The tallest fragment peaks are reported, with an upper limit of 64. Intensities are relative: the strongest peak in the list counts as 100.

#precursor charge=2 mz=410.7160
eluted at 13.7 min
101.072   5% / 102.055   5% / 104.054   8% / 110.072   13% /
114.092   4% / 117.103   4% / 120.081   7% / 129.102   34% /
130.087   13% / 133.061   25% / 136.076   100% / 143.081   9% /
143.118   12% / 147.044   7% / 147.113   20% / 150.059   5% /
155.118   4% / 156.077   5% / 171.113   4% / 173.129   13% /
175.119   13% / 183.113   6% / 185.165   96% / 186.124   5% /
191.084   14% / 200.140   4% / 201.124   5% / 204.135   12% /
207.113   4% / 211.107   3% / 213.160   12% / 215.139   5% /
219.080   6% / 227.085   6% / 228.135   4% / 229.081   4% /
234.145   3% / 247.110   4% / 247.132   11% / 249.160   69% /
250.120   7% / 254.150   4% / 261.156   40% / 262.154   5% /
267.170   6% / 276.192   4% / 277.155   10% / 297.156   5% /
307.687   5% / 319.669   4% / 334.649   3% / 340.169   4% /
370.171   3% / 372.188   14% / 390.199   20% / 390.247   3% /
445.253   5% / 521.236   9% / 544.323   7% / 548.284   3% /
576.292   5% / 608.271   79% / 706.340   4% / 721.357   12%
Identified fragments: y1+ at 147.113 | y2+ at 204.135 | y3+ at 261.156 | y4+ at 390.199 | y5+ at 521.236 | y6+ at 608.271 | y7+ at 721.357 | b2+ at 213.160 | y1-H2O+ at 129.102 | y1-NH3+ at 130.087 | y2-H2O+ at 186.124 | y4-H2O+ at 372.188 | a2+ at 185.165 | immonium E at 102.055 | immonium M at 104.054
Proposed peptide: VISMEGGK, 99%
Calculated monoisotopic mass: 819.4160 Da
Error: +1.7 ppm
Intensity explained: 45%
Bond coverage: 7 of 7
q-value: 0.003
Order not shown by the fragments: none

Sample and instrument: Cleavage enzyme: trypsin. MS/MS on Q Exactive HF, fragmentation by HCD.